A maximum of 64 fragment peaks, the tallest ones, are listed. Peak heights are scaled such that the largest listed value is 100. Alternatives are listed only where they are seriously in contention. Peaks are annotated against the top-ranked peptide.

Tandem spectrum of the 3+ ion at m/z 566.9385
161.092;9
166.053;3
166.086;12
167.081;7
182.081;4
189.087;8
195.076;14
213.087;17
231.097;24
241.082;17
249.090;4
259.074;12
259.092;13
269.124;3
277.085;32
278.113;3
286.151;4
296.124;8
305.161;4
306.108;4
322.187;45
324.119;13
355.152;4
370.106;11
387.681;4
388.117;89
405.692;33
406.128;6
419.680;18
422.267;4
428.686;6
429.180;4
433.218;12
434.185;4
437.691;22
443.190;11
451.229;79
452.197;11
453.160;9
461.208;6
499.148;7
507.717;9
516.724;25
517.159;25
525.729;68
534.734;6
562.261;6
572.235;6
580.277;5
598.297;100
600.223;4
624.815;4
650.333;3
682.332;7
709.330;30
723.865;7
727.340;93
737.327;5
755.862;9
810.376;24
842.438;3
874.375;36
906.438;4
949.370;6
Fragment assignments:
y1 182.081
y7 906.438
y10^2 624.815
y11^2 682.332
y12^2 755.862
b2 189.087
y7-64 842.438
y11-64^2 650.333
y12-64^2 723.865
a2 161.092
First choice: STFDTQITKKM[Oxidation]GYY
Posterior probability: 90%
Intensity explained: 5% | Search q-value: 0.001 | Protein: DNA-dependent protein kinase catalytic subunit (PRKDC, P78527) | Location: 1861-1874 | Taxon: Homo sapiens | Stretches of unproven order: S1-T2, T5-I7, T8-Y13

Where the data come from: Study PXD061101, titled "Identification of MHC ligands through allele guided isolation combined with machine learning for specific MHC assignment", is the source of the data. The sample analysed here came from Homo sapiens. Sample details: strain: LP-1; material: cell line MHC class I immunopeptides; extract: sequential acetonitrile elution (mix). Proteolytic digestion was not part of the sample preparation. Instrument = Q Exactive; fragmentation = HCD.